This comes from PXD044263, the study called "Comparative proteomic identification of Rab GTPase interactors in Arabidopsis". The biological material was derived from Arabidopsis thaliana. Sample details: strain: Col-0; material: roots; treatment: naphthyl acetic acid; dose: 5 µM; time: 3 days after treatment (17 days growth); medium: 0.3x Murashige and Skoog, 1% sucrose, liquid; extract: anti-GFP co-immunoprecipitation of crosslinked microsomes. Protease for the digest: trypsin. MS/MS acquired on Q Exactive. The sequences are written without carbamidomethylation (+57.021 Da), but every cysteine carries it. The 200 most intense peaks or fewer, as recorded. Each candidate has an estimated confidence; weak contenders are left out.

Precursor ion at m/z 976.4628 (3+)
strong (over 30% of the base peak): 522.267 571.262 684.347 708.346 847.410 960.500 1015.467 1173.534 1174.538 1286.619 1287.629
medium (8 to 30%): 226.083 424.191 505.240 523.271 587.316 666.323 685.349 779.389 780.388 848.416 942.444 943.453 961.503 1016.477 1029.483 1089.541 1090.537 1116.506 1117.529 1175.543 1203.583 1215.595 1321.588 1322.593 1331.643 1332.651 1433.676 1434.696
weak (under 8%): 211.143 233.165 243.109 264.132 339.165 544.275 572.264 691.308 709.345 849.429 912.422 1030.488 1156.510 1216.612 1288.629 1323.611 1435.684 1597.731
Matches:
1) SAQHFIYIENQYFLGSSYAWPSYR (very strong, 99%)
Calculated mass: 2926.3715 Da
Matched intensity: 79%
Backbone bonds with an ion: 17 of 23
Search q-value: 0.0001
Residues whose order the peaks leave open: S1-H4, P21-R24
Annotation: [(243.109, "internal-NQ"), (424.191, "b4"), (505.240, "y4-NH3"), (522.267, "y4"), (523.271, "y4 isotope"), (571.262, "b5"), (572.264, "b5 isotope"), (666.323, "b11(2+)"), (684.347, "b6"), (685.349, "b6 isotope"), (708.346, "y5"), (709.345, "y5 isotope"), (779.389, "y6"), (780.388, "y6 isotope"), (847.410, "b7"), (848.416, "b7 isotope"), (942.444, "y7"), (943.453, "y7 isotope"), (960.500, "b8"), (961.503, "b8 isotope"), (1029.483, "y8"), (1030.488, "y8 isotope"), (1089.541, "b9"), (1090.537, "b9 isotope"), (1116.506, "y9"), (1156.510, "y10-NH3"), (1173.534, "y10"), (1174.538, "y10 isotope"), (1175.543, "y10 2nd isotope"), (1203.583, "b10"), (1286.619, "y11"), (1287.629, "y11 isotope"), (1288.629, "y11 2nd isotope"), (1331.643, "b11"), (1332.651, "b11 isotope"), (1433.676, "y12")]